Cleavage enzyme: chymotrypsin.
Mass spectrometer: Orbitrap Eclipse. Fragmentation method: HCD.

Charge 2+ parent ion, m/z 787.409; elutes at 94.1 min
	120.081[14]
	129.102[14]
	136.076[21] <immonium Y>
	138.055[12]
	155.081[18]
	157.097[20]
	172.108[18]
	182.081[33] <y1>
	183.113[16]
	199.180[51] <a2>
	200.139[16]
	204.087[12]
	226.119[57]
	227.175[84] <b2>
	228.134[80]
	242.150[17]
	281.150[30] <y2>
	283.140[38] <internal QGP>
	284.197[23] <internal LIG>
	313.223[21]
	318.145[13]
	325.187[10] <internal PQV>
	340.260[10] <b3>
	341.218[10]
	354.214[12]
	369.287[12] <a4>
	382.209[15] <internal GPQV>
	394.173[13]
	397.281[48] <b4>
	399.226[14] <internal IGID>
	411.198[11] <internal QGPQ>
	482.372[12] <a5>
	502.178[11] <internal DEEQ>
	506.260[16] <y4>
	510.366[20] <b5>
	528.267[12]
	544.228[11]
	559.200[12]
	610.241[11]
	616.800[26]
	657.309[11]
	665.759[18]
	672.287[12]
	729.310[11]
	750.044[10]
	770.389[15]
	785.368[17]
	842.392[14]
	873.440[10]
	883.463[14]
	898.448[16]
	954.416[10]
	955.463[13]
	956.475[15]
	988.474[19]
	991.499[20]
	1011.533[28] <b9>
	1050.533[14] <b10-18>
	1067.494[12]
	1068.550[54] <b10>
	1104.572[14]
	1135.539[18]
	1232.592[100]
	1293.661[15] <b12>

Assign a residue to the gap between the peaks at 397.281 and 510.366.
With a residue mass of 113.084, leucine or isoleucine (L/I) matches the gap of 113.085.

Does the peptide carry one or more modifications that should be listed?
No modification to report.

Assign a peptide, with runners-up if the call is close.
ILIGIDEEQGPQVY (secure)

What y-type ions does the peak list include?
y1, y2 and y4.

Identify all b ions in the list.
b2, b3, b4, b5, b9, b10 and b12.

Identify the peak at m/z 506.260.
The ion at m/z 506.260 is y4, corresponding to the last 4 residues (PQVY), charge 1+.

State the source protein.
Proteasome subunit alpha type-6 (PSMA6, P60900), residues 139 to 152.